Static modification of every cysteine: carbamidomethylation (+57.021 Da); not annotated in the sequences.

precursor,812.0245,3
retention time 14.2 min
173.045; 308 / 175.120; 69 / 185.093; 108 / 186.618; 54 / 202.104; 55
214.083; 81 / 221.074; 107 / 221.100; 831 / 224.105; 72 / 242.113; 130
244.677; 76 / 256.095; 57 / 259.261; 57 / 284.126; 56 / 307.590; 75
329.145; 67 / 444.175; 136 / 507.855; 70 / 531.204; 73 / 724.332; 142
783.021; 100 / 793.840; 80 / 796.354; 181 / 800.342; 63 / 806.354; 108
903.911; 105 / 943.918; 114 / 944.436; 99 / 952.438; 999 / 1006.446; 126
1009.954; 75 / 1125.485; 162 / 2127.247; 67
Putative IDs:
1. SPGSSDPSQGSPTSRPGEAETSCR [90%]
Modifications: only the fixed ones; Chemical formula: C94H152N32O42S; Theoretical neutral mass: 2433.0463 Da; Error: +2.2 ppm; Share of listed intensity explained: 53%; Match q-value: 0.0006; Protein: Putative transmembrane protein (BN1205_095330, B6K8J1); Taxon: Toxoplasma gondii; Residues whose order the peaks leave open: S1-P2, S8-Q9, G10-S11, P12-C23
Fragment matches: y1 at 175.120, y13 2+ at 724.332, y15 2+ at 796.354, y17 2+ at 903.911, y18 2+ at 952.438, y19 2+ at 1009.954, y22 2+ at 1125.485, b2 at 185.093, b3 at 242.113, b4 at 329.145, b6 at 531.204, y18-NH3 2+ at 943.918, b3-H2O at 224.105, parent-NH3 3+ at 806.354, int(PGE) at 284.126, int(PGSSD) at 444.175

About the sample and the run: Derived from Toxoplasma gondii RH. Recorded for this sample: strain: RH TIR1; material: tachyzoites grown in human foreskin fibroblasts; genotype: VMP1 auxin-inducible degron, HA-tagged; treatment: no auxin (IAA); time: 48 h post-infection; extract: anti-HA immunoprecipitate. The digest was prepared with trypsin. MS2 spectra: HCD, acquired on Q Exactive HF.